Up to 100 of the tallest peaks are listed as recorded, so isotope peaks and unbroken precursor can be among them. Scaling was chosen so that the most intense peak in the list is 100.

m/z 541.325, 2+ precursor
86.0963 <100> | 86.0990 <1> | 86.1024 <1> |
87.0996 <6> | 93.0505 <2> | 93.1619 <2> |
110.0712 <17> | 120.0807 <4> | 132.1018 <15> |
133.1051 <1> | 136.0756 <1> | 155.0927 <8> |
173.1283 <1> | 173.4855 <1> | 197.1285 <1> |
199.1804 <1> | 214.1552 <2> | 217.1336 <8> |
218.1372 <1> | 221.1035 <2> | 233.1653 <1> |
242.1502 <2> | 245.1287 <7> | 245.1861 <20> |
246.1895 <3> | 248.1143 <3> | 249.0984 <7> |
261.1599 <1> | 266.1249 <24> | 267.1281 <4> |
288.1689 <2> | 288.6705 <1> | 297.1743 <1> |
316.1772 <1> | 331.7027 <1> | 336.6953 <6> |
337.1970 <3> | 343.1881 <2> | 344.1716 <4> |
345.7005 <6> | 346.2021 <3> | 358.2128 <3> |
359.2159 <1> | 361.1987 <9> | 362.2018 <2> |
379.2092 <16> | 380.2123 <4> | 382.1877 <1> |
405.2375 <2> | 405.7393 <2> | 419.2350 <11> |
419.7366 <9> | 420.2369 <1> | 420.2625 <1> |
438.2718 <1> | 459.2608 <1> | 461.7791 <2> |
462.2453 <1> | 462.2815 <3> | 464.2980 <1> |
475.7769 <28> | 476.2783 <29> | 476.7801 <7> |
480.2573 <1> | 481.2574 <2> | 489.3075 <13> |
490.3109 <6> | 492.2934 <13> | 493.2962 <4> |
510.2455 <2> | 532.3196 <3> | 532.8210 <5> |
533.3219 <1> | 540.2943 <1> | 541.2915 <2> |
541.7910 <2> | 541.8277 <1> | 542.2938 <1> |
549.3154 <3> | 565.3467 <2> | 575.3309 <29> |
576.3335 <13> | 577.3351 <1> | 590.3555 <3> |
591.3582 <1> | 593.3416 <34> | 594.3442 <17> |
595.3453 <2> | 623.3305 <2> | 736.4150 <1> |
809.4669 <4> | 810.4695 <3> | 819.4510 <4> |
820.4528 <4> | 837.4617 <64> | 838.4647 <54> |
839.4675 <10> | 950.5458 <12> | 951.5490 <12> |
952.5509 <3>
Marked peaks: y1 at 132.1018, y2 at 245.1861, y4 at 489.3075, y5 at 590.3555, b2 at 266.1249, b3 at 379.2092, b4 at 492.2934, b5 at 593.3416, b5++ at 297.1743, b6++ at 345.7005, b7 at 837.4617, b7++ at 419.2350, b8 at 950.5458, b8++ at 475.7769, b2-H2O at 248.1143, b2-NH3 at 249.0984, b3-H2O at 361.1987, b5-H2O at 575.3309, b5-H2O++ at 288.1689, b6-H2O++ at 336.6953, b7-H2O at 819.4510, a4 at 464.2980, a5 at 565.3467, a7 at 809.4669, prec-H2O++ at 532.3196, int. QI-CO at 214.1552, int. PF-CO at 217.1336, int. FL-CO at 233.1653, int. QI at 242.1502, int. PF at 245.1287, int. FL at 261.1599, int. PFL at 358.2128, int. LTPF at 459.2608, Imm-L/I at 86.0963, Imm-H at 110.0712, Imm-F at 120.0807, Imm-L/I isotope at 87.0996, y1 isotope at 133.1051, int. PF-CO isotope at 218.1372, y2 isotope at 246.1895, b2 isotope at 267.1281, b5-H2O++ isotope at 288.6705, b6-H2O++ isotope at 337.1970, b6++ isotope at 346.2021, int. PFL isotope at 359.2159, b3-H2O isotope at 362.2018, b3 isotope at 380.2123, b7++ isotope at 419.7366, b7++ 2nd isotope at 420.2369, b8++ isotope at 476.2783, b8++ 2nd isotope at 476.7801, y4 isotope at 490.3109, b4 isotope at 493.2962, b5-H2O isotope at 576.3335, b5-H2O 2nd isotope at 577.3351, y5 isotope at 591.3582, b5 isotope at 594.3442, b5 2nd isotope at 595.3453, a7 isotope at 810.4695, b7-H2O isotope at 820.4528, b7 isotope at 838.4647, b7 2nd isotope at 839.4675, b8 isotope at 951.5490, b8 2nd isotope at 952.5509
Suggested sequence: HQILTPFLL, probability 99%
Modified residues: none | Cleavages seen: 7 of 8 | Protein: Lymphoid-specific helicase (HELLS, Q9NRZ9) | Protein's organism: Homo sapiens | Measured neutral mass: 1080.635 Da

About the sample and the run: This sample is of Homo sapiens origin. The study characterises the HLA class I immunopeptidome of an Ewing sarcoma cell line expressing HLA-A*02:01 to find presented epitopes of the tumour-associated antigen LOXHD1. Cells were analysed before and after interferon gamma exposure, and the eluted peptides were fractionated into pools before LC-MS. Sample conditions: run type: fraction series; strain: SK-N-MC expressing HLA-A*02:01; material: cells; health: Ewing sarcoma; treatment: interferon gamma; dose: 100 IU/mL; time: 24 h; extract: HLA class I peptides (bb7.2 immunoprecipitation); fraction: 1. The analysis was done without digesting the sample with a protease. How were the spectra acquired? On Orbitrap Fusion, using HCD.